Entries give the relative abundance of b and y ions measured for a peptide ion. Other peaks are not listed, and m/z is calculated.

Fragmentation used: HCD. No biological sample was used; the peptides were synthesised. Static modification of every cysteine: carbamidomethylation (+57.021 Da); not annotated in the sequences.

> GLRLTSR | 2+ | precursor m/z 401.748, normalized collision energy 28
mz 171.11, rel_int 324, id b2
mz 175.12, rel_int 887, id y1
mz 262.15, rel_int 183, id y2
mz 316.70, rel_int 113, id y5^2+
mz 327.21, rel_int 324, id b3
mz 363.20, rel_int 437, id y3
mz 440.30, rel_int 99, id b4
mz 476.28, rel_int 1000, id y4
mz 541.35, rel_int 282, id b5
mz 628.38, rel_int 479, id b6
mz 632.38, rel_int 28, id y5

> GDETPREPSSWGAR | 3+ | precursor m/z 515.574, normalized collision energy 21
mz 173.06, rel_int 150, id b2
mz 245.13, rel_int 20, id y4^2+
mz 288.65, rel_int 30, id y5^2+
mz 302.10, rel_int 80, id b3
mz 303.18, rel_int 60, id y3
mz 380.69, rel_int 50, id y7^2+
mz 403.15, rel_int 120, id b4
mz 485.22, rel_int 30, id b9^2+
mz 489.26, rel_int 50, id y4
mz 523.26, rel_int 30, id y9^2+
mz 528.73, rel_int 10, id b10^2+
mz 571.79, rel_int 1000, id y10^2+
mz 576.29, rel_int 60, id y5
mz 622.31, rel_int 380, id y11^2+
mz 686.83, rel_int 390, id y12^2+
mz 760.37, rel_int 20, id y7
mz 785.34, rel_int 30, id b7

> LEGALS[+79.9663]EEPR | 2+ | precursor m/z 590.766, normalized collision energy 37
mz 175.12, rel_int 500, id y1
mz 243.13, rel_int 570, id b2
mz 272.17, rel_int 1000, id y2
mz 300.16, rel_int 320, id b3
mz 401.21, rel_int 170, id y3
mz 530.26, rel_int 170, id y4
mz 697.26, rel_int 110, id y5
mz 938.40, rel_int 130, id y8

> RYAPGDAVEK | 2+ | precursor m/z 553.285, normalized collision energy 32
mz 147.11, rel_int 370, id y1
mz 276.16, rel_int 390, id y2
mz 330.66, rel_int 80, id b6^2+
mz 366.18, rel_int 100, id b7^2+
mz 375.22, rel_int 60, id y3
mz 391.21, rel_int 140, id b3
mz 446.26, rel_int 200, id y4
mz 545.28, rel_int 70, id b5
mz 660.31, rel_int 1000, id b6
mz 715.36, rel_int 120, id y7
mz 731.35, rel_int 940, id b7
mz 786.40, rel_int 30, id y8
mz 830.42, rel_int 750, id b8
mz 949.46, rel_int 20, id y9
mz 959.46, rel_int 530, id b9

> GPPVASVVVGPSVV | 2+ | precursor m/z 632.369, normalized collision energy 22
mz 118.09, rel_int 80, id y1
mz 155.08, rel_int 50, id b2
mz 217.15, rel_int 60, id y2
mz 252.13, rel_int 30, id b3
mz 351.20, rel_int 180, id b4
mz 401.24, rel_int 130, id y4
mz 422.24, rel_int 410, id b5
mz 458.26, rel_int 1000, id y5
mz 509.27, rel_int 210, id b6
mz 557.33, rel_int 320, id y6
mz 608.34, rel_int 410, id b7
mz 656.40, rel_int 370, id y7
mz 707.41, rel_int 340, id b8
mz 755.47, rel_int 90, id y8
mz 806.48, rel_int 670, id b9
mz 842.50, rel_int 60, id y9
mz 863.50, rel_int 100, id b10
mz 913.54, rel_int 60, id y10
mz 1047.58, rel_int 110, id b12
mz 1146.65, rel_int 60, id b13

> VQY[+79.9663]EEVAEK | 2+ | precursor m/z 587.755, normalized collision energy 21
mz 228.13, rel_int 540, id b2
mz 276.16, rel_int 50, id y2
mz 347.19, rel_int 140, id y3
mz 446.26, rel_int 60, id y4
mz 471.16, rel_int 90, id b3
mz 538.22, rel_int 640, id y8^2+
mz 575.30, rel_int 40, id y5
mz 600.21, rel_int 40, id b4
mz 704.35, rel_int 110, id y6
mz 729.25, rel_int 50, id b5
mz 828.32, rel_int 60, id b6
mz 899.35, rel_int 30, id b7
mz 947.38, rel_int 1000, id y7
mz 1028.40, rel_int 50, id b8
mz 1075.43, rel_int 50, id y8

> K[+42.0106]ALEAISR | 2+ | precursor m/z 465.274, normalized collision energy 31
mz 175.12, rel_int 70, id y1
mz 242.15, rel_int 450, id b2
mz 262.15, rel_int 60, id y2
mz 355.23, rel_int 180, id b3
mz 375.24, rel_int 80, id y3
mz 446.27, rel_int 280, id y4
mz 484.28, rel_int 10, id b4
mz 555.31, rel_int 20, id b5
mz 575.31, rel_int 400, id y5
mz 688.40, rel_int 1000, id y6
mz 759.44, rel_int 490, id y7

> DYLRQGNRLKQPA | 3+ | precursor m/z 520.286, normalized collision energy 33
mz 187.11, rel_int 1000, id y2
mz 279.10, rel_int 40, id b2
mz 502.26, rel_int 70, id b8^2+
mz 558.80, rel_int 30, id b9^2+
mz 622.85, rel_int 260, id b10^2+
mz 640.88, rel_int 20, id y11^2+
mz 686.88, rel_int 320, id b11^2+

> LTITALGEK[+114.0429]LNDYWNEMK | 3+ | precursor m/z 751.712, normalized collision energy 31
mz 147.11, rel_int 340, id y1
mz 215.14, rel_int 1000, id b2
mz 278.15, rel_int 220, id y2
mz 429.27, rel_int 120, id b4
mz 521.24, rel_int 360, id y4
mz 707.32, rel_int 390, id y5
mz 727.84, rel_int 170, id y10^2+
mz 799.46, rel_int 160, id b8
mz 820.87, rel_int 600, id y12^2+
mz 870.38, rel_int 390, id y6
mz 877.41, rel_int 710, id y13^2+
mz 912.93, rel_int 490, id y14^2+
mz 963.46, rel_int 720, id y15^2+
mz 985.41, rel_int 380, id y7
mz 1020.00, rel_int 510, id y16^2+
mz 1070.52, rel_int 230, id y17^2+
mz 1099.45, rel_int 630, id y8
mz 1212.54, rel_int 380, id y9
mz 1640.74, rel_int 160, id y12

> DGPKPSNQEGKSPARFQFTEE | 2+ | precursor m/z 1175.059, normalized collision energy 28
mz 398.20, rel_int 45, id b4
mz 976.46, rel_int 136, id y17^2+
mz 1089.03, rel_int 45, id y19^2+
mz 1101.53, rel_int 91, id b20^2+
mz 1117.55, rel_int 1000, id y20^2+
mz 1124.54, rel_int 91, id y9
mz 1211.57, rel_int 45, id y10

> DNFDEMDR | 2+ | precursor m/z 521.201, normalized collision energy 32
mz 175.12, rel_int 550, id y1
mz 230.08, rel_int 770, id b2
mz 290.15, rel_int 180, id y2
mz 406.67, rel_int 40, id y6^2+
mz 421.19, rel_int 460, id y3
mz 550.23, rel_int 910, id y4
mz 665.26, rel_int 1000, id y5
mz 812.32, rel_int 980, id y6
mz 926.37, rel_int 40, id y7

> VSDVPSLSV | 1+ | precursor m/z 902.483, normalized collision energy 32
mz 187.11, rel_int 100, id b2
mz 205.12, rel_int 80, id y2
mz 302.13, rel_int 440, id b3
mz 318.20, rel_int 100, id y3
mz 401.20, rel_int 100, id b4
mz 405.23, rel_int 50, id y4
mz 498.26, rel_int 20, id b5
mz 502.29, rel_int 1000, id y5
mz 585.29, rel_int 10, id b6
mz 601.36, rel_int 30, id y6
mz 698.37, rel_int 40, id b7
mz 785.40, rel_int 10, id b8